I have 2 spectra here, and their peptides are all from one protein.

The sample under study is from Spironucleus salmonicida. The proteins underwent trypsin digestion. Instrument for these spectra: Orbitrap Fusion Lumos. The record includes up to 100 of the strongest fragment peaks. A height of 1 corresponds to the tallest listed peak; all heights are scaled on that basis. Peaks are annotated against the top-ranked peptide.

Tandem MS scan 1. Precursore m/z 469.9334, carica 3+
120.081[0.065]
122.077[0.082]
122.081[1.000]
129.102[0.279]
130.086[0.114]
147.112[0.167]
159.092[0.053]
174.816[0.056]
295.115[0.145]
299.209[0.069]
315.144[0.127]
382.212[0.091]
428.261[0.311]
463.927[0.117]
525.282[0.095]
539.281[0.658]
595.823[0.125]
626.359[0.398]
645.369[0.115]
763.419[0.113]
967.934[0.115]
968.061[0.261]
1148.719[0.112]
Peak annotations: y(1) at 147.112, y(5) at 645.369, b(4) at 428.261, b(6) at 626.359, b(7) at 763.419, b(7)(2+) at 382.212, b(9)(2+) at 539.281, b(10)(2+) at 595.823, y(1)-H2O at 129.102, y(1)-NH3 at 130.086, precursor-H2O(3+) at 463.927, int WQ at 315.144, Imm-W at 159.092
Putative peptide: RLSAPTHWQLAK
How sure: secure, 99%

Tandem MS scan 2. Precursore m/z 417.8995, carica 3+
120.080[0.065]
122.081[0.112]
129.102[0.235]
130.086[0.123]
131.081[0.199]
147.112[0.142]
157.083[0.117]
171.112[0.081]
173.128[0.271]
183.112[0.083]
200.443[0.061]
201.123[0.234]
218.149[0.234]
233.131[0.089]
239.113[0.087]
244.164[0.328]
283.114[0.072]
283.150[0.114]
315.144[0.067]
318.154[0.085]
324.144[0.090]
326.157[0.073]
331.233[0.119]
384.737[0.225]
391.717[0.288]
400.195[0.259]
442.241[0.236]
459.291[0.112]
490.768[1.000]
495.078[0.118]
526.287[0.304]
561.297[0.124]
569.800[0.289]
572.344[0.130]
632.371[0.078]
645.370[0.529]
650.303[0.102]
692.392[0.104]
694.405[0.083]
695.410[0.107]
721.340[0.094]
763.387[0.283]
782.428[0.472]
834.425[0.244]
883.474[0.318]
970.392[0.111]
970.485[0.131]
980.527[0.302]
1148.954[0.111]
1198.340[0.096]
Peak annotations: y(1) at 147.112, y(2) at 218.149, y(3) at 331.233, y(4) at 459.291, y(5) at 645.370, y(6) at 782.428, y(6)(2+) at 391.717, y(7) at 883.474, y(7)(2+) at 442.241, y(8) at 980.527, y(8)(2+) at 490.768, y(9)(2+) at 526.287, y(10)(2+) at 569.800, b(2) at 201.123, y(1)-H2O at 129.102, y(1)-NH3 at 130.086, b(2)-H2O at 183.112, a(2) at 173.128, a(3) at 244.164, int TH at 239.113, int WQ at 315.144, int HW at 324.144, int PTHWQ at 650.303, int PTHWQL at 763.387
Putative peptide: LSAPTHWQLAK
How sure: secure, 99%

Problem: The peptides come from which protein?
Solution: 40S ribosomal protein S4 (SS50377_14455, V6LN06).

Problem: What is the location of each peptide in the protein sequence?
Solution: RLSAPTHWQLAK (11-22), LSAPTHWQLAK (12-22).

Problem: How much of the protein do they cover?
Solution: Residues covered: 12; residues in the protein: 263; coverage: 5%.